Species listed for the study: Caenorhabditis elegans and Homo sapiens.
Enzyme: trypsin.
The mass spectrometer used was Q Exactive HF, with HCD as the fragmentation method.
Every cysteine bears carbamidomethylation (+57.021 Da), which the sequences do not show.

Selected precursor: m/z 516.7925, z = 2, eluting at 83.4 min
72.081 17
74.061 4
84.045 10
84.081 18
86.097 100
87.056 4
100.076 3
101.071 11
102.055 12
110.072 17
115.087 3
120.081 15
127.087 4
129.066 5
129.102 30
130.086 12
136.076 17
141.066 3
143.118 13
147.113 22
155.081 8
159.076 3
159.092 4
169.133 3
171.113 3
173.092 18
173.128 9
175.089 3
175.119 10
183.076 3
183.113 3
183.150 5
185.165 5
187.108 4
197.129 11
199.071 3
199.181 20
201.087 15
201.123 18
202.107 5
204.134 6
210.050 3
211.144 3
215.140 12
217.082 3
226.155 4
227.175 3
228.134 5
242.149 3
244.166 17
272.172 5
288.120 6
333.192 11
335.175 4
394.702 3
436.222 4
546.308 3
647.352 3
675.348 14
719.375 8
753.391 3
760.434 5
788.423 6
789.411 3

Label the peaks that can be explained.
y1 147.11, y2 204.13, y3 335.18, y4 436.22, b2 227.18, y1-18 129.10, y1-17 130.09, y2-17 187.11, y7-18^2+ 394.70, a2 199.18, imm T 74.06, imm E-18 84.05, imm K-17 84.08, imm L/I 86.10, imm Q 101.07, imm E 102.06

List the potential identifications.
  LIQELTMGK | secure

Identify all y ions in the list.
y1, y2, y3 and y4.

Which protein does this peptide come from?
MYOsin heavy chain structural genes (myo-5, Q21000, Caenorhabditis elegans), residues 1279 to 1287.

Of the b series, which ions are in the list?
b2.

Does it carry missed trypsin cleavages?
None present.